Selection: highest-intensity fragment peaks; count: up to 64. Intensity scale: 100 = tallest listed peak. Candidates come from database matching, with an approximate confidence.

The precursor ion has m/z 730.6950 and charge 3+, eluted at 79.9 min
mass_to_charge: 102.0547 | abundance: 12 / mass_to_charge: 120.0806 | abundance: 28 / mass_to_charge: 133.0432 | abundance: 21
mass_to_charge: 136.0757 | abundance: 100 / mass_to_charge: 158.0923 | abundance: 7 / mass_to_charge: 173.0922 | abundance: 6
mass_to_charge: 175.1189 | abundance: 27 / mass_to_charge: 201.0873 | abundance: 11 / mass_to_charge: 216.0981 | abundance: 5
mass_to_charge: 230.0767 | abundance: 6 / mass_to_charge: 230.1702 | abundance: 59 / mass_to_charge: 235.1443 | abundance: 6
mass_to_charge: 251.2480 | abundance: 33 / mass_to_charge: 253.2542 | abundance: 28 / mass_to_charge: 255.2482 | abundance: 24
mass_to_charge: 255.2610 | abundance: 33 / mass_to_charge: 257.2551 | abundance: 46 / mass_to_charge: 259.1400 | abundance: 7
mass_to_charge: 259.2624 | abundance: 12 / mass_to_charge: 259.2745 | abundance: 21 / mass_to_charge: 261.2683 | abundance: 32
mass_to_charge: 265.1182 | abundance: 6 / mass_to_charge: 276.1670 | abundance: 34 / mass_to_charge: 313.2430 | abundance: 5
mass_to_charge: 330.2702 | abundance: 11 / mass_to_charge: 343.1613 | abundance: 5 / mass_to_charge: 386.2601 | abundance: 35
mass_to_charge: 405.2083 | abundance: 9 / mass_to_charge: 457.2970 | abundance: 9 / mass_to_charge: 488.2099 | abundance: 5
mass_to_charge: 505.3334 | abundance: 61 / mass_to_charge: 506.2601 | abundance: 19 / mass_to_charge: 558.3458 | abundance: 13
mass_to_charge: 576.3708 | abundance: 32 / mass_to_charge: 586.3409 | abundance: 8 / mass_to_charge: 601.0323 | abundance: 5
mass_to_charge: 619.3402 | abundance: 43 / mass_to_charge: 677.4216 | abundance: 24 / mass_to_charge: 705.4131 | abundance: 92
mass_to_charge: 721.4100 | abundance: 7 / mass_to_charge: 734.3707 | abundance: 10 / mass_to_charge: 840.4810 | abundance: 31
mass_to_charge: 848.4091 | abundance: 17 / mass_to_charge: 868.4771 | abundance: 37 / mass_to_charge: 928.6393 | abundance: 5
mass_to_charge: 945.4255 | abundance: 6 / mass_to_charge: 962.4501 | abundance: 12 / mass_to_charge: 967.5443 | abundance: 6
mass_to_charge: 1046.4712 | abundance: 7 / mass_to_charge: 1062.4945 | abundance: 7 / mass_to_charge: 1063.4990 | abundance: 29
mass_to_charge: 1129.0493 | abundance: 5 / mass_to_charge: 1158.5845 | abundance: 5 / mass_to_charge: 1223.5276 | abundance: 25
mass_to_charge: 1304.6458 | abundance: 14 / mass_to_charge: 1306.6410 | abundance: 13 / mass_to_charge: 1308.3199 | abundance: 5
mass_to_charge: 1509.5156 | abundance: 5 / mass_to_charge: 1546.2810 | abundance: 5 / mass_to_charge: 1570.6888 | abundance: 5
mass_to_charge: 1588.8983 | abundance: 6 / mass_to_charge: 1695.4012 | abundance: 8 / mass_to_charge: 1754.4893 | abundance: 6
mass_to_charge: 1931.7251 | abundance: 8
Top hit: FK[TMT6plex]AEYVC[Carbamidomethyl]TNNDITETR
Certainty: almost certain, 99%
Mass error: +0.3 ppm; Cleavages seen: 14 of 15; Protein: Galectin (MGAL_10B009328, A0A8B6G7F6); Protein positions: 136-151; Organism: Mytilus galloprovincialis
Ion assignments:
mass_to_charge: 102.0547 | abundance: 12 | assignment: Imm-E / mass_to_charge: 120.0806 | abundance: 28 | assignment: Imm-F / mass_to_charge: 133.0432 | abundance: 21 | assignment: Imm-C(cam)
mass_to_charge: 136.0757 | abundance: 100 | assignment: Imm-Y / mass_to_charge: 158.0923 | abundance: 7 | assignment: y1-NH3 / mass_to_charge: 173.0922 | abundance: 6 | assignment: internal AE-CO
mass_to_charge: 175.1189 | abundance: 27 | assignment: y1 / mass_to_charge: 201.0873 | abundance: 11 | assignment: internal AE / mass_to_charge: 216.0981 | abundance: 5 | assignment: internal TN
mass_to_charge: 230.0767 | abundance: 6 | assignment: internal ND / mass_to_charge: 230.1702 | abundance: 59 | assignment: whole tag / mass_to_charge: 235.1443 | abundance: 6 | assignment: none
mass_to_charge: 251.2480 | abundance: 33 | assignment: none / mass_to_charge: 253.2542 | abundance: 28 | assignment: none / mass_to_charge: 255.2482 | abundance: 24 | assignment: none
mass_to_charge: 255.2610 | abundance: 33 | assignment: none / mass_to_charge: 257.2551 | abundance: 46 | assignment: none / mass_to_charge: 259.1400 | abundance: 7 | assignment: y2-NH3
mass_to_charge: 259.2624 | abundance: 12 | assignment: none / mass_to_charge: 259.2745 | abundance: 21 | assignment: none / mass_to_charge: 261.2683 | abundance: 32 | assignment: none
mass_to_charge: 265.1182 | abundance: 6 | assignment: none / mass_to_charge: 276.1670 | abundance: 34 | assignment: y2 / mass_to_charge: 313.2430 | abundance: 5 | assignment: none
mass_to_charge: 330.2702 | abundance: 11 | assignment: none / mass_to_charge: 343.1613 | abundance: 5 | assignment: internal NDI / mass_to_charge: 386.2601 | abundance: 35 | assignment: none
mass_to_charge: 405.2083 | abundance: 9 | assignment: y3 / mass_to_charge: 457.2970 | abundance: 9 | assignment: none / mass_to_charge: 488.2099 | abundance: 5 | assignment: none
mass_to_charge: 505.3334 | abundance: 61 | assignment: b2 / mass_to_charge: 506.2601 | abundance: 19 | assignment: y4 / mass_to_charge: 558.3458 | abundance: 13 | assignment: internal K[TMT6plex]AE
mass_to_charge: 576.3708 | abundance: 32 | assignment: b3 / mass_to_charge: 586.3409 | abundance: 8 | assignment: none / mass_to_charge: 601.0323 | abundance: 5 | assignment: none
mass_to_charge: 619.3402 | abundance: 43 | assignment: y5 / mass_to_charge: 677.4216 | abundance: 24 | assignment: a4 / mass_to_charge: 705.4131 | abundance: 92 | assignment: b4
mass_to_charge: 721.4100 | abundance: 7 | assignment: internal K[TMT6plex]AEY / mass_to_charge: 734.3707 | abundance: 10 | assignment: y6 / mass_to_charge: 840.4810 | abundance: 31 | assignment: a5
mass_to_charge: 848.4091 | abundance: 17 | assignment: y7 / mass_to_charge: 868.4771 | abundance: 37 | assignment: b5 / mass_to_charge: 928.6393 | abundance: 5 | assignment: none
mass_to_charge: 945.4255 | abundance: 6 | assignment: y8-NH3 / mass_to_charge: 962.4501 | abundance: 12 | assignment: y8 / mass_to_charge: 967.5443 | abundance: 6 | assignment: b6
mass_to_charge: 1046.4712 | abundance: 7 | assignment: y9-NH3 / mass_to_charge: 1062.4945 | abundance: 7 | assignment: none / mass_to_charge: 1063.4990 | abundance: 29 | assignment: y9
mass_to_charge: 1129.0493 | abundance: 5 | assignment: none / mass_to_charge: 1158.5845 | abundance: 5 | assignment: none / mass_to_charge: 1223.5276 | abundance: 25 | assignment: y10
mass_to_charge: 1304.6458 | abundance: 14 | assignment: none / mass_to_charge: 1306.6410 | abundance: 13 | assignment: none / mass_to_charge: 1308.3199 | abundance: 5 | assignment: none
mass_to_charge: 1509.5156 | abundance: 5 | assignment: none / mass_to_charge: 1546.2810 | abundance: 5 | assignment: none / mass_to_charge: 1570.6888 | abundance: 5 | assignment: none
mass_to_charge: 1588.8983 | abundance: 6 | assignment: none / mass_to_charge: 1695.4012 | abundance: 8 | assignment: none / mass_to_charge: 1754.4893 | abundance: 6 | assignment: none
mass_to_charge: 1931.7251 | abundance: 8 | assignment: none

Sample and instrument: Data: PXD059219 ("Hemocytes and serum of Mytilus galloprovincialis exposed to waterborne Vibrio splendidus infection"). Sample from Mytilus galloprovincialis. Conditions of this sample: run type: fraction series; material: hemocytes; tmt mix: 5 control and 5 Vibrio splendidus infected pools; fraction: high pH fraction 4. Protease used: trypsin. The measurements were made on LTQ Orbitrap Elite.